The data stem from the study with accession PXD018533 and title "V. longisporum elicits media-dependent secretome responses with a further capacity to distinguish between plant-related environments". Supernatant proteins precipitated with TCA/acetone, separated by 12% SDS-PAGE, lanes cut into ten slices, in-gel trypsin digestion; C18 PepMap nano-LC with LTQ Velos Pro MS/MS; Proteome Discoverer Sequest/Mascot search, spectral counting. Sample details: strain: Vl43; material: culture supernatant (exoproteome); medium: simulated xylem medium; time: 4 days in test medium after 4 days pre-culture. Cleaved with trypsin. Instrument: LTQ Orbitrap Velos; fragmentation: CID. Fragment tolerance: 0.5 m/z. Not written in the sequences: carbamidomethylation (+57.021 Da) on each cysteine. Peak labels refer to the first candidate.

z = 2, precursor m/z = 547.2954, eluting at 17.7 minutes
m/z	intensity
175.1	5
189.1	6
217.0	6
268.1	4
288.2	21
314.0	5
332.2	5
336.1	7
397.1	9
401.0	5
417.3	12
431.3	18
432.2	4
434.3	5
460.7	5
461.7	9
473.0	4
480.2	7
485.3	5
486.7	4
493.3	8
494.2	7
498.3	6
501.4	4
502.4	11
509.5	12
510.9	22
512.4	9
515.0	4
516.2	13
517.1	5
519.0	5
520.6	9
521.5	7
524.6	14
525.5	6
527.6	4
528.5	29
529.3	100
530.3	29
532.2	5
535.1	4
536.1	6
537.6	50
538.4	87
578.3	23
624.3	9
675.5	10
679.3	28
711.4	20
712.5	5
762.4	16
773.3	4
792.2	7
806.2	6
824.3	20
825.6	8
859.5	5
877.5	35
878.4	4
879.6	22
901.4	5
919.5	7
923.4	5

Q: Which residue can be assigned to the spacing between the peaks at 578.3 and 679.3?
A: The step is 101.0; threonine (T) has residue mass 101.0 and matches it.

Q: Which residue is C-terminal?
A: Arginine (R).

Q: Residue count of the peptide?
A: Peptide length = 11 residues.

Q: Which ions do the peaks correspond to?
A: 175.1 = y_1, 434.3 = y_4, 578.3 = y_6, 679.3 = y_7, 879.6 = y_9, 516.2 = b_5, 919.5 = b_10, 417.3 = y_4-NH3, 498.3 = b_5-H2O, 901.4 = b_10-H2O, 397.1 = b_4-H2O or y_8²⁺, 538.4 = precursor-H2O²⁺, 517.1 = b_5 13C

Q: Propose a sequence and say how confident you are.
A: ITSITGSSTAR
P(correct): 0.99

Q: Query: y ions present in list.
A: y1, y4, y6, y7 and y9.

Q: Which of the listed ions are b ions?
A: b5 and b10.